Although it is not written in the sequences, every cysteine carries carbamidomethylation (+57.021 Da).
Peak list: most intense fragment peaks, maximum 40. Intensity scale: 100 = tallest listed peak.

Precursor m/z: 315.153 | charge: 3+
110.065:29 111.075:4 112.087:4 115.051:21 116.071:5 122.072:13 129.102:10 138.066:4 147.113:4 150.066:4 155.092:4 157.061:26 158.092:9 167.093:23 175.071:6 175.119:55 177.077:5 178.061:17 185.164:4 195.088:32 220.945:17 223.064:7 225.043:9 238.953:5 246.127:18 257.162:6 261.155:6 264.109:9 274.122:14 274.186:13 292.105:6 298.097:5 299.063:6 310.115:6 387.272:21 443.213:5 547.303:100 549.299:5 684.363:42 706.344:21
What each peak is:
* 112.087 = imm. R-NH3
* 158.092 = y1-NH3
* 167.093 = GH-CO internal
* 175.071 = a2
* 175.119 = y1
* 195.088 = GH internal
* 246.127 = CL-CO internal
* 257.162 = y2-NH3
* 274.122 = CL internal
* 274.186 = y2
* 298.097 = HC internal
* 310.115 = DGH internal
* 387.272 = y3
* 547.303 = y4
* 684.363 = y5
Candidates, best first:
  SDGHCLVR (0.99)
Mods: only the fixed ones; Calculated mass: 942.4341 Da; Bonds covered: 5 of 7; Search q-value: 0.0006; From protein: 1-acylglycerol-3-phosphate O-acyltransferase (HMPREF9195_00235, A0AA87NNH8); Position in protein: 118-125; Measured neutral mass: 942.437 Da

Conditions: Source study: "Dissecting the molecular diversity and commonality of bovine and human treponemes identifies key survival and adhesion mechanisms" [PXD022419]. Sample conditions: material: cell pellet. The digestion used trypsin. Note that the instrument was Q Exactive.